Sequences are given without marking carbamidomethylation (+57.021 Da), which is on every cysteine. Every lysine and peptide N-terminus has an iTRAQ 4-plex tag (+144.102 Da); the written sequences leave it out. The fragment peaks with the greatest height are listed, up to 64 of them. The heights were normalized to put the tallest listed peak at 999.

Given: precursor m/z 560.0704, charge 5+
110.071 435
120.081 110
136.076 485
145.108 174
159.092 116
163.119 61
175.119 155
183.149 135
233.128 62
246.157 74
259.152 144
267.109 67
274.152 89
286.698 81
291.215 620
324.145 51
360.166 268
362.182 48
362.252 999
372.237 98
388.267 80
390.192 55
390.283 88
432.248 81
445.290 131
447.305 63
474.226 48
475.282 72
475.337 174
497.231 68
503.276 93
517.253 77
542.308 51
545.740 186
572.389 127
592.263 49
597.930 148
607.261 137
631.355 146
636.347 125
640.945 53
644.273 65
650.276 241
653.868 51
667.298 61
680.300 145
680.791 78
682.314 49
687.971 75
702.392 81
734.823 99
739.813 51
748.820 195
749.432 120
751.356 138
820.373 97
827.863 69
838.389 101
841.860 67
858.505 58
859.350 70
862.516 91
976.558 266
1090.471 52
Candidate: EWGYASHN(deam)GPDHWHELYPIAK (0.98)
Chemical formula: C125[13C]6H178N32[15N]2O35
Error: -6.4 ppm
Share of listed intensity explained: 57%
Source protein: Carbonic anhydrase 3 (Ca3, P16015)
Organism: Mus musculus
Fragment assignments:
110.071 435 H immonium
120.081 110 unknown
136.076 485 Y immonium
145.108 174 cleaved tag
159.092 116 W immonium
163.119 61 unknown
175.119 155 unknown
183.149 135 unknown
233.128 62 unknown
246.157 74 a1+
259.152 144 unknown
267.109 67 int HE
274.152 89 b1+
286.698 81 y4++
291.215 620 y1+
324.145 51 int HW
360.166 268 unknown
362.182 48 unknown
362.252 999 y2+
372.237 98 unknown
388.267 80 unknown
390.192 55 unknown
390.283 88 unknown
432.248 81 unknown
445.290 131 unknown
447.305 63 unknown
474.226 48 unknown
475.282 72 unknown
475.337 174 y3+
497.231 68 unknown
503.276 93 unknown
517.253 77 b3+
542.308 51 unknown
545.740 186 b8++
572.389 127 y4+
592.263 49 unknown
597.930 148 unknown
607.261 137 b14+++
631.355 146 unknown
636.347 125 unknown
640.945 53 unknown
644.273 65 unknown
650.276 241 b15+++
653.868 51 unknown
667.298 61 unknown
680.300 145 unknown
680.791 78 unknown
682.314 49 unknown
687.971 75 b16+++
702.392 81 unknown
734.823 99 unknown
739.813 51 b12-H2O++
748.820 195 b12++
749.432 120 unknown
751.356 138 b5+
820.373 97 b6-H2O+
827.863 69 unknown
838.389 101 b6+
841.860 67 b13++
858.505 58 unknown
859.350 70 unknown
862.516 91 unknown
976.558 266 unknown
1090.471 52 b8+

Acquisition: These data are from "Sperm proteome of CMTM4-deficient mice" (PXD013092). The sample is from Mus musculus. Recorded for this sample: material: sperm; itraq mix: Cmtm4 knockout and wild type. The proteins underwent trypsin digestion. MS/MS acquired on Q Exactive.